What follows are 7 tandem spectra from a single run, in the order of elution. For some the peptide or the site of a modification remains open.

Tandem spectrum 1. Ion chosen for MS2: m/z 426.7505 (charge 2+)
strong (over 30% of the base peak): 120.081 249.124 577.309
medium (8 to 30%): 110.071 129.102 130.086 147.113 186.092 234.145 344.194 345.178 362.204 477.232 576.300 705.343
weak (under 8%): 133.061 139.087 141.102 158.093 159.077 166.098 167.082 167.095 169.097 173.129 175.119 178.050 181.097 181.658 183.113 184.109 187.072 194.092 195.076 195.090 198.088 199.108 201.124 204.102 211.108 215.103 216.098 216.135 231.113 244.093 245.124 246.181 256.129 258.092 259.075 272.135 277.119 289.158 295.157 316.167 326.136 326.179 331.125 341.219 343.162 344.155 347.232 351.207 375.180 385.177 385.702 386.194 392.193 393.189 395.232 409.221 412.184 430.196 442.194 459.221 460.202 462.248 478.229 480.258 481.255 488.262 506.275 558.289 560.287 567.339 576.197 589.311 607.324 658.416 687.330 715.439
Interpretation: no peptide assigned

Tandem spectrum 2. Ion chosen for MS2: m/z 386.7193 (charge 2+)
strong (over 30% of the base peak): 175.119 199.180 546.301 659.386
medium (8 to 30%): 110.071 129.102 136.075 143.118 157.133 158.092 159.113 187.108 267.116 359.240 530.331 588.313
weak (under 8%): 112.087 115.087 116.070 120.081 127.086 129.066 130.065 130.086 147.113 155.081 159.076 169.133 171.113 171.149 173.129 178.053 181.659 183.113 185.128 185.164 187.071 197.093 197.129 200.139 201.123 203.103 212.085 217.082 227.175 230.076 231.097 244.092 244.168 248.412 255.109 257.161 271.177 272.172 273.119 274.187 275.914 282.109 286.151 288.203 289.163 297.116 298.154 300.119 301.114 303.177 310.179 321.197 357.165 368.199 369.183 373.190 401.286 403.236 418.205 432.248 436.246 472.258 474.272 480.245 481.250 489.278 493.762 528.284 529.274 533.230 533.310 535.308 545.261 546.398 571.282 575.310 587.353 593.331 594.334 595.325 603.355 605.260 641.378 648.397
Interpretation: ALNDAIR
Estimated confidence: moderate
Peak annotations:
175.119	y1
288.203	y2
359.240	y3
474.272	y4
588.313	y5
185.128	b2
158.092	y1-NH3
571.282	y5-NH3
157.133	a2
271.177	a3
112.087	R-NH3 immonium

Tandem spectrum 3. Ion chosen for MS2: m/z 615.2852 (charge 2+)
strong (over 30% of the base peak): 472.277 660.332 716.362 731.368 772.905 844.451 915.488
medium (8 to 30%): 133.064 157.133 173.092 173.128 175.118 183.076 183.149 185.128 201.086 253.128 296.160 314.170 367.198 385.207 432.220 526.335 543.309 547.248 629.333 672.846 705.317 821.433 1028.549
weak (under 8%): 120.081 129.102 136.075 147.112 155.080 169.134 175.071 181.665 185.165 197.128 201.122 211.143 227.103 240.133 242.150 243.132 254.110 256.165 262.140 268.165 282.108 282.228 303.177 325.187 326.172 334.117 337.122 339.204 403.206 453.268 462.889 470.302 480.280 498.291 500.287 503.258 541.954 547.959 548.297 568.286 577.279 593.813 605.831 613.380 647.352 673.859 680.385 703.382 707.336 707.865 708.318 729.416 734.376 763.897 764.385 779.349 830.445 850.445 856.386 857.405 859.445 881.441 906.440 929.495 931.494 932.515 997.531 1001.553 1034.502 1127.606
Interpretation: none found
A peptide near this m/z would explain some peaks: EALALALDQER (2+, m/z 614.83): y1 175.118, b2 201.086, b3 314.170, b4 385.207, y3 432.220, b5 498.291, y4 547.248, y5 660.332, y6 731.368, y7 844.451, y8 915.488

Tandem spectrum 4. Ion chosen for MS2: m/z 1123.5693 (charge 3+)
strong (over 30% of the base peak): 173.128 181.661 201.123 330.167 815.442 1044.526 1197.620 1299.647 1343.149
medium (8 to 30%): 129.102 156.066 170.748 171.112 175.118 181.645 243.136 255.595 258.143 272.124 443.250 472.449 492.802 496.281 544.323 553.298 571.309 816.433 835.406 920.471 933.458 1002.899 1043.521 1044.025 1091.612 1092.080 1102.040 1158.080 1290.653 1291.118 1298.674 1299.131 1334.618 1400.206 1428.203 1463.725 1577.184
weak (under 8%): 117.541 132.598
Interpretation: no confident match
A peptide near this m/z would explain some peaks: SLELAGLSPADIDHVNAHGTATPIGDAAEANAIR (3+, m/z 1123.24): y1 175.118, b2 201.123, b3 330.167, b4 443.250, y5 544.323, b6 571.309, y8 815.442, y12 1197.620, y13 1298.674

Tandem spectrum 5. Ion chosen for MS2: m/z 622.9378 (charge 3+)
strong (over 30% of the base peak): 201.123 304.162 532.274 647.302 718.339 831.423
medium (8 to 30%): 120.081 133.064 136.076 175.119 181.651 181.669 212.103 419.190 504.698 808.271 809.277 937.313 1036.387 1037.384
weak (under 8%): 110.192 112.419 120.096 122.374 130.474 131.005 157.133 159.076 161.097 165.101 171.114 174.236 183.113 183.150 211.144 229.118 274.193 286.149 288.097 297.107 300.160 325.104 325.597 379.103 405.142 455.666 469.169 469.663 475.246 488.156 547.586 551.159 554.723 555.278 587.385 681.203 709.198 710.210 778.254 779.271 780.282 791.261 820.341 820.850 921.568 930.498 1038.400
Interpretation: not identified

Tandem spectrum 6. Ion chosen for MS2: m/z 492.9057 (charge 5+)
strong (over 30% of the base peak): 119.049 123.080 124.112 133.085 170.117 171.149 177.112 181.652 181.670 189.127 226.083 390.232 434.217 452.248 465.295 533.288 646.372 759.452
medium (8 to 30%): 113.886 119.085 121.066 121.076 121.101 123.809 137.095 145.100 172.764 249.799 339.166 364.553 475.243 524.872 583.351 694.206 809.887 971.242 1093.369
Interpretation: no confident match

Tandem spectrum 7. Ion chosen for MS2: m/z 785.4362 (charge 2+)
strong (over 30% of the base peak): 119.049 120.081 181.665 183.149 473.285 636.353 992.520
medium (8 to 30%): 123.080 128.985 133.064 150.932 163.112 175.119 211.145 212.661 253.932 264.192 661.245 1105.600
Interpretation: no reliable match

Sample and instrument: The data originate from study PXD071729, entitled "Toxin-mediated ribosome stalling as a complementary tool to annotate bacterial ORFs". Sample from Mycobacterium tuberculosis H37Rv. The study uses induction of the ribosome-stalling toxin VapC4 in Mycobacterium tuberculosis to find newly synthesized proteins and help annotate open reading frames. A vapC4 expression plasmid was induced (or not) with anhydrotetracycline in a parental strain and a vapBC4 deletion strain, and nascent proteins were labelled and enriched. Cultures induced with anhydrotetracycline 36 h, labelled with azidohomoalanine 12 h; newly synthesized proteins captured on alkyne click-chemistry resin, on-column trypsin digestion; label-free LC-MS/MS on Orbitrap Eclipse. enzyme=trypsin. Measured on Orbitrap Eclipse.